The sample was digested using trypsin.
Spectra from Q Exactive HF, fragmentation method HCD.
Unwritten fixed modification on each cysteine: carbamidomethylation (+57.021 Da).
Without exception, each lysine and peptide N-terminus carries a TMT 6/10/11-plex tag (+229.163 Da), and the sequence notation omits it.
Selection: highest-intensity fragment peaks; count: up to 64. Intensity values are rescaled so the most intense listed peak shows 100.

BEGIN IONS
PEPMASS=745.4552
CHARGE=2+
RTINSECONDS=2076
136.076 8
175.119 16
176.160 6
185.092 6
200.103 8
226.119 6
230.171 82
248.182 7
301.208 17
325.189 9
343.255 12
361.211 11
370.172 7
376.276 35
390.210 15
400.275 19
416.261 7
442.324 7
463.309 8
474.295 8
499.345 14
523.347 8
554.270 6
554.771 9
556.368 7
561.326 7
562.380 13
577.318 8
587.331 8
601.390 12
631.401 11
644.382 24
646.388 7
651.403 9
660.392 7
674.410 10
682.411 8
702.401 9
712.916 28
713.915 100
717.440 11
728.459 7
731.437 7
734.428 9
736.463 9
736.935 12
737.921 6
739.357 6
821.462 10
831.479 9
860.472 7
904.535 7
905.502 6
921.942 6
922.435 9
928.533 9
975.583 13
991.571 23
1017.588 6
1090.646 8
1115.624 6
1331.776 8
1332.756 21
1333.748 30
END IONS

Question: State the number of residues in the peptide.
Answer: Residue count: 11.

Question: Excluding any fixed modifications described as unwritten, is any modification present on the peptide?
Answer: No reportable modification.

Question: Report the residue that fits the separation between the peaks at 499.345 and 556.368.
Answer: Spacing 57.023 -> glycine (G), residue mass 57.021.

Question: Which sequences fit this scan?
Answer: AVVGLSGDVSK (firm)

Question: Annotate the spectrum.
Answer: 376.28: y1; 463.31: y2; 562.38: y3; 734.43: y5; 821.46: y6; 991.57: y8; 1090.65: y9; 301.21: b1; 400.28: b2; 499.35: b3; 556.37: b4; 928.53: b8; 736.94: parent-NH3²⁺; 230.17: whole tag
Looks chimeric with: FAELQSPNK (2+), giving 577.32: b3; 674.41: y4; 905.50: b6; 1115.62: y8